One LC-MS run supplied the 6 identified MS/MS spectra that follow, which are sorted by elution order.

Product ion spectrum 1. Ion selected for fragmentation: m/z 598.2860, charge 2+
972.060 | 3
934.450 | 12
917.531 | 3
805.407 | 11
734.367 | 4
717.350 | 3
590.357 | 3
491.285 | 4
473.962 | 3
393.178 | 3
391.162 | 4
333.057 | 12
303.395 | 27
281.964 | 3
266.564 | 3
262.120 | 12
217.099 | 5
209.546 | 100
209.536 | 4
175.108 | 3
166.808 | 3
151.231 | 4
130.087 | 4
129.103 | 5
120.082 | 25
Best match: FNEAQDESKK (prob. 90%)
Peaks accounted for: Imm-F at 120.082; y1-H2O at 129.103; y1-NH3 at 130.087; b2 at 262.120; b3 at 391.162; y4 at 491.285; y6-NH3 at 717.350; y6 at 734.367; y7 at 805.407; y8 at 934.450

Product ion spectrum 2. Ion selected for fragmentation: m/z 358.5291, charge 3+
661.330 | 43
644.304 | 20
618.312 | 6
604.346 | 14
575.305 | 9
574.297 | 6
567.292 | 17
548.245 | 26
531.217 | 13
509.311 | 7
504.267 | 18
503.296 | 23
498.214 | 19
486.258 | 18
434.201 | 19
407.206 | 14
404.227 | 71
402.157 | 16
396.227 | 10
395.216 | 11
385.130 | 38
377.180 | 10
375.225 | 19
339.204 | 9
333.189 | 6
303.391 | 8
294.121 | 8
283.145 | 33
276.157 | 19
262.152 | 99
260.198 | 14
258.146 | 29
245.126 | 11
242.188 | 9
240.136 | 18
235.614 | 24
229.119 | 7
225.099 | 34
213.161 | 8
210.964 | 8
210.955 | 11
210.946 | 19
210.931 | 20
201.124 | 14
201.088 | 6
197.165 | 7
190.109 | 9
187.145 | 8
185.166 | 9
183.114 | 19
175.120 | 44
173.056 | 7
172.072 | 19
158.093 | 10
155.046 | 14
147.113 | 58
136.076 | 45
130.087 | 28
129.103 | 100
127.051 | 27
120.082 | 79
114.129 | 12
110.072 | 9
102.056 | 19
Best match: GNLKLNGDSR (prob. 99%)
Peaks accounted for: b2-NH3 at 155.046; y1-NH3 at 158.093; b2 at 172.072; y1 at 175.120; y2-NH3 at 245.126; y2 at 262.152; y3 at 377.180; y7++ at 395.216; b4-NH3 at 396.227; y4 at 434.201; b5-NH3 at 509.311; y5-NH3 at 531.217; y5 at 548.245; y6-NH3 at 644.304; y6 at 661.330
Looks chimeric with: SHC(+57.02)IAEVEK (3+, m/z 358.18): y1 at 147.113; b2 at 225.099; y2 at 276.157; y3 at 375.225; b3 at 385.130; b4 at 498.214; y4 at 504.267; y5 at 575.305

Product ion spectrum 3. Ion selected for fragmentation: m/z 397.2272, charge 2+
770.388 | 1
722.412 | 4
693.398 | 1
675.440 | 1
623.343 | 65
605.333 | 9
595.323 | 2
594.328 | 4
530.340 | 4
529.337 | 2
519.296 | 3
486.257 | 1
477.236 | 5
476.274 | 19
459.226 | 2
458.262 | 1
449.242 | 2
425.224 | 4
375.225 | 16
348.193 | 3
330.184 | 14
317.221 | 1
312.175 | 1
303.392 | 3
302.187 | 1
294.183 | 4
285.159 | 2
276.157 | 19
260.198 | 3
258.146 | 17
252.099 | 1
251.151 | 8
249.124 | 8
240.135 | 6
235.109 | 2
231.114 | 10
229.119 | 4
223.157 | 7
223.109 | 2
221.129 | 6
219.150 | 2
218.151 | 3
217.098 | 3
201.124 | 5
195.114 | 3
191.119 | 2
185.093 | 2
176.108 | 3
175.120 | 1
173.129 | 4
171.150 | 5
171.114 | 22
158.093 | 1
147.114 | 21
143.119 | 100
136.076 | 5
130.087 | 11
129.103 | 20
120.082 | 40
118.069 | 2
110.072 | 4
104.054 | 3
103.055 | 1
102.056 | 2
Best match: AVFTVEK (prob. 99%)
Peaks accounted for: Imm-E at 102.056; Imm-F at 120.082; y1-H2O at 129.103; y1-NH3 at 130.087; a2 at 143.119; y1 at 147.114; b2 at 171.114; internal TV-CO at 173.129; internal TV at 201.124; internal FT-CO at 221.129; internal VE at 229.119; internal FT-H2O at 231.114; internal FT at 249.124; y2-H2O at 258.146; y2 at 276.157; y5++ at 312.175; internal VFT-H2O at 330.184; internal VFT at 348.193; y3 at 375.225; y4-H2O at 458.262; y4 at 476.274; internal FTVE at 477.236; y5-H2O at 605.333; y5 at 623.343; y6 at 722.412

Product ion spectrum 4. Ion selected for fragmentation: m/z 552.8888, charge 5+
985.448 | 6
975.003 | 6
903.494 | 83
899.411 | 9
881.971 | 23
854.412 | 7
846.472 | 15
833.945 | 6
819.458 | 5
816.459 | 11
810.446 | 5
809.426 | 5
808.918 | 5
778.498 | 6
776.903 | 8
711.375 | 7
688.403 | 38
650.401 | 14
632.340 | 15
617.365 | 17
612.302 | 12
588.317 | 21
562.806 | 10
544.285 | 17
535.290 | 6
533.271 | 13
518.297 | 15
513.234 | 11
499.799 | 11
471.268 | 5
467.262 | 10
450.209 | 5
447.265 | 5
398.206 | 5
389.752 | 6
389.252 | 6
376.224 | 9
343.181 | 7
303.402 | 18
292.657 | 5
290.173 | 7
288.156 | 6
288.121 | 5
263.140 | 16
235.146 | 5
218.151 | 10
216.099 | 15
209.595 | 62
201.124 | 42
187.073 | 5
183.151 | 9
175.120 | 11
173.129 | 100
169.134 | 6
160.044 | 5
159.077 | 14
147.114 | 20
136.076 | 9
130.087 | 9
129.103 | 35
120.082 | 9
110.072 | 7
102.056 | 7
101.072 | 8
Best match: VPGKDDVTGEPLMQREDDKPHVVAK (prob. 90%)
Peaks accounted for: Imm-Q at 101.072; Imm-E at 102.056; Imm-H at 110.072; y1-H2O at 129.103; y1-NH3 at 130.087; y1 at 147.114; a2 at 169.134; y2-NH3 at 201.124; y2 at 218.151; internal TGE at 288.121; y7++ at 389.752; internal PGKD at 398.206; y8++ at 447.265; internal PGKDD at 513.234; y15+++ at 588.317; b6 at 612.302; y6 at 650.401; b7 at 711.375; y13++ at 776.903; y7 at 778.498; y15++ at 881.971; y17++ at 975.003

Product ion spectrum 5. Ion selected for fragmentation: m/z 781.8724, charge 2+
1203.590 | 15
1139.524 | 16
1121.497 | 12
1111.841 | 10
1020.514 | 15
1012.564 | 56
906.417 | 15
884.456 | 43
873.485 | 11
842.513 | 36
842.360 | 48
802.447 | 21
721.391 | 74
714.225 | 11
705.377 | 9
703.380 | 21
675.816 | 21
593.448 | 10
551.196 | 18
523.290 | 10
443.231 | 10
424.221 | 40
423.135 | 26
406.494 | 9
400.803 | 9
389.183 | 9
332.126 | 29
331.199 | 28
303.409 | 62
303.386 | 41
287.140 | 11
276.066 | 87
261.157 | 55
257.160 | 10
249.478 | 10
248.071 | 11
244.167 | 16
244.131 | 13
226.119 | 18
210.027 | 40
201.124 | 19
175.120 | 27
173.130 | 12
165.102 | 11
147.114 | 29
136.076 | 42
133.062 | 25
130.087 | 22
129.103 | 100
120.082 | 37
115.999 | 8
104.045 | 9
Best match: DC(+57.02)FQKYPTVYNK (prob. 99%)
Peaks accounted for: Imm-F at 120.082; y1-H2O at 129.103; y1-NH3 at 130.087; Imm-Y at 136.076; y1 at 147.114; internal TV-CO at 173.130; internal TV at 201.124; y2-NH3 at 244.131; a2 at 248.071; internal QK at 257.160; y2 at 261.157; b2 at 276.066; b3 at 423.135; y3 at 424.221; y4 at 523.290; b4 at 551.196; y6-H2O at 703.380; y6 at 721.391; b6 at 842.360; y7 at 884.456; b9 at 1139.524

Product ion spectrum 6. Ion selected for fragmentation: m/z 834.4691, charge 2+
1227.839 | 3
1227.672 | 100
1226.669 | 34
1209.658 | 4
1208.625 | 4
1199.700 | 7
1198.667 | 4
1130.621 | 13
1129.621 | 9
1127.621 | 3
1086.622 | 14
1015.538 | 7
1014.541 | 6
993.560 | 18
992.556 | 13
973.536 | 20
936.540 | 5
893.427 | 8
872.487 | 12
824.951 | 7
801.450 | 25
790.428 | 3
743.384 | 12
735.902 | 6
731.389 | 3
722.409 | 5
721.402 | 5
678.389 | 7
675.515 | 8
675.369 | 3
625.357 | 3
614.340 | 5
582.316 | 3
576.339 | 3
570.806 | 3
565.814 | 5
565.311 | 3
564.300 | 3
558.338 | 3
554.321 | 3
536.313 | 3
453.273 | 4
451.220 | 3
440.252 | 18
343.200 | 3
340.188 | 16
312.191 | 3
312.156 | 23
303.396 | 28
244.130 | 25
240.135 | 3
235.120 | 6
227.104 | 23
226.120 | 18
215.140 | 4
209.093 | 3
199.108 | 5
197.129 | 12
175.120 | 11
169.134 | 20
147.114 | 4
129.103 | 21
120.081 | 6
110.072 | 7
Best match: ELPEILTAPQSQTIK (prob. 90%); alternatively EPLEILTAPQSQTIK (prob. 5%)
Peaks accounted for under the best match: y1-H2O at 129.103; y1 at 147.114; a2 at 215.140; a3 at 312.191; b3 at 340.188; b4-H2O at 451.220; a5 at 554.321; b5-H2O at 564.300; y5 at 576.339; b5 at 582.316; y7 at 801.450; y8 at 872.487; y9 at 973.536; y10 at 1086.622; y11 at 1199.700

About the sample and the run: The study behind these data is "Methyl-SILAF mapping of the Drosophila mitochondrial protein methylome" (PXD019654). Sample origin: Drosophila melanogaster. Protease: trypsin. Fragmentation method: HCD.